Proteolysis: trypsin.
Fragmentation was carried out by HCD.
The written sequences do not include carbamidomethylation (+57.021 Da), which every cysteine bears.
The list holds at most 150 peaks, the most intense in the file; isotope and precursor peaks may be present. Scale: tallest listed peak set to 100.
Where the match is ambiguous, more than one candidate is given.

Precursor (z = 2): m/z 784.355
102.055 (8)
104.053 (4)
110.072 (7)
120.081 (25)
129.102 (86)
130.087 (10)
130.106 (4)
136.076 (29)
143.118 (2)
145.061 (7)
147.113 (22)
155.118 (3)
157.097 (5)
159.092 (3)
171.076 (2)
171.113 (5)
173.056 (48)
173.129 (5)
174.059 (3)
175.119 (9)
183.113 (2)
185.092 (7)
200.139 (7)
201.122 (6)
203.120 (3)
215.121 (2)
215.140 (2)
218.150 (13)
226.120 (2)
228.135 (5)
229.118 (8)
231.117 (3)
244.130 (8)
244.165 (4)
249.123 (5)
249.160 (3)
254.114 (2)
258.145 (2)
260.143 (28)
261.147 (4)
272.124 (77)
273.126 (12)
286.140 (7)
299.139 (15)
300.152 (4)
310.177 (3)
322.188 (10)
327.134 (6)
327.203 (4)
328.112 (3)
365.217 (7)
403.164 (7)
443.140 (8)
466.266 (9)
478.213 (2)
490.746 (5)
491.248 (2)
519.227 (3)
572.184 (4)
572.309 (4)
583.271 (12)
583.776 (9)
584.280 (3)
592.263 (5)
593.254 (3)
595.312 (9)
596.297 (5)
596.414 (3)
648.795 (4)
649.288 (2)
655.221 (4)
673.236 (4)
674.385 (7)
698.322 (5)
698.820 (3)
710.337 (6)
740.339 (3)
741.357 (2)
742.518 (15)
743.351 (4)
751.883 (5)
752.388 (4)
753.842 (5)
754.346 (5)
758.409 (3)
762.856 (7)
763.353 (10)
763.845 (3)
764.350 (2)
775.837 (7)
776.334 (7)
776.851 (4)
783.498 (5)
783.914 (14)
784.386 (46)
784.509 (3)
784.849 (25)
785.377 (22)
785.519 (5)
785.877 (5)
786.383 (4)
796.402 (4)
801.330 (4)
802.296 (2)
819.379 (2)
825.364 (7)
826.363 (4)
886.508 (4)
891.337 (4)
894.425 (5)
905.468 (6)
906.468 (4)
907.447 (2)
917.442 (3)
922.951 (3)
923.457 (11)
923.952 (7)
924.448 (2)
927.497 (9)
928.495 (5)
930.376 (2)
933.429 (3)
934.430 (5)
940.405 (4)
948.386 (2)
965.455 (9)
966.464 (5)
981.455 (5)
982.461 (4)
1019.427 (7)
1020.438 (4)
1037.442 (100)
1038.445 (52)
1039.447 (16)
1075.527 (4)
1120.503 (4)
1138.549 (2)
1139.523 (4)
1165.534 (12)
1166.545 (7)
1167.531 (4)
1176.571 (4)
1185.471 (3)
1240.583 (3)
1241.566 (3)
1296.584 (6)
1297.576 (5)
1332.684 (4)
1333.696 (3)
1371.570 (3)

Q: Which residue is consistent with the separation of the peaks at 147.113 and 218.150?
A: Gap: 71.037 | Match: alanine (A) | Residue mass: 71.037

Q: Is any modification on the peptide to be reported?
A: Yes, the peptide has carbamylation on the N-terminus.

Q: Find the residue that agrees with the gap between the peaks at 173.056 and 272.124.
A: A residue mass of 99.068, that of valine (V), matches the observed gap of 99.068.

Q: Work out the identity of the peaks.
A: y1 at 147.113; y2 at 218.150; y3 at 365.217; y4 at 466.266; y5 at 595.312; y6 at 710.337; y7 at 825.364; y9 at 1037.442; y9²⁺ at 519.227; y10 at 1165.534; y10²⁺ at 583.271; y11 at 1296.584; y11²⁺ at 648.795; y12²⁺ at 698.322; b1 at 173.056; b2 at 272.124; b3 at 403.164; b6 at 743.351; y1-H2O at 129.102; y1-NH3 at 130.087; y2-H2O at 200.139; y2-NH3 at 201.122; y9-H2O at 1019.427; b2-H2O at 254.114; b10-H2O at 1185.471; a1 at 145.061; a2 at 244.130; precursor-NH3²⁺ at 775.837; int(VM-CO) at 203.120; int(VM) at 231.117; int(TF) at 249.123; int(MK) at 260.143; int(PDD) at 328.112; int(PDDD) at 443.140; int(PDDDE) at 572.184; int(PDDDET) at 673.236; Imm-E at 102.055; Imm-M at 104.053; Imm-F at 120.081; y1-H2O 13C at 130.106; b1 13C at 174.059; int(MK) 13C at 261.147; b2 13C at 273.126; y10²⁺ 13C at 583.776; y10²⁺ 13C2 at 584.280; y12²⁺ 13C at 698.820; precursor-NH3²⁺ 13C at 776.334; y7 13C at 826.363; y9-H2O 13C at 1020.438; y9 13C at 1038.445; y9 13C2 at 1039.447; y10 13C at 1166.545

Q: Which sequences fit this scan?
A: {"[+43.0058]-EVMKPDDDETFAK": 0.99}

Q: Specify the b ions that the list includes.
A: b1, b2, b3 and b6.

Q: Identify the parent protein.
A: Supervillin (SVIL, O95425), residues 1298 to 1310.

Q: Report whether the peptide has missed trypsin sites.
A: It has none.

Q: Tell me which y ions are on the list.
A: y1, y2, y3, y4, y5, y6, y7, y9, y10, y11 and y12.